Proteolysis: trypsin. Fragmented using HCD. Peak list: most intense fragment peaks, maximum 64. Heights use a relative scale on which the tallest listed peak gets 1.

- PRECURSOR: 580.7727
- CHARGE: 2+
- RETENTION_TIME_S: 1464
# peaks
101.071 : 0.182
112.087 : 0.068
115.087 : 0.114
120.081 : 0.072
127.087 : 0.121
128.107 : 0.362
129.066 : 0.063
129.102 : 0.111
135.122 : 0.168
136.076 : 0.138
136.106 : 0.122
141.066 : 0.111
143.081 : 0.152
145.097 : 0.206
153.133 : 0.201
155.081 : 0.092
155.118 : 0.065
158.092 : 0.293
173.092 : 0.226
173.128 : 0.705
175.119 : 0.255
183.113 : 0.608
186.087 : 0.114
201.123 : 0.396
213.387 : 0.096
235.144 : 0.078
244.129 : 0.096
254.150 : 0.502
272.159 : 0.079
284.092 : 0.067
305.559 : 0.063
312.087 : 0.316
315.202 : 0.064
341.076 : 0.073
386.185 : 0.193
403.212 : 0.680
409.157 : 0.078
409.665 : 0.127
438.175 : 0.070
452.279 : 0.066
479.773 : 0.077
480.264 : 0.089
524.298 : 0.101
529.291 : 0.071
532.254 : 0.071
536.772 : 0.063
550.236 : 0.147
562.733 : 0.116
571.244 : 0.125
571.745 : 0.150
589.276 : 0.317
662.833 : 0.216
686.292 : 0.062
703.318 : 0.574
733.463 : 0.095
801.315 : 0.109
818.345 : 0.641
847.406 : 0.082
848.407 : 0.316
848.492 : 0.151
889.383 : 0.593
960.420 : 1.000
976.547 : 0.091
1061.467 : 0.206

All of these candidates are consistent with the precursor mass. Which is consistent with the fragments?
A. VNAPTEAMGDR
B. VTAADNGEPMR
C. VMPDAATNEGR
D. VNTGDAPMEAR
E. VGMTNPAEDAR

The answer is B.

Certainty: confident
Annotated peaks:
* 960.420 = y9
* 173.128 = a2
* 403.212 = y3
* 818.345 = y7
* 183.113 = b2-H2O
* 889.383 = y8
* 703.318 = y6
* 254.150 = b3-H2O
* 201.123 = b2
* 589.276 = y5
* 158.092 = y1-NH3
* 175.119 = y1
* 173.092 = int(TA)
* 1061.467 = y10
* 145.097 = int(TA-CO)
* 386.185 = y3-NH3
* 143.081 = int(AA)
* 115.087 = int(AA-CO)
* 801.315 = y7-NH3
* 244.129 = int(TAA)
* 155.081 = int(TA-H2O)
* 272.159 = b3
* 532.254 = y4
* 112.087 = imm. R-NH3
* 686.292 = y6-NH3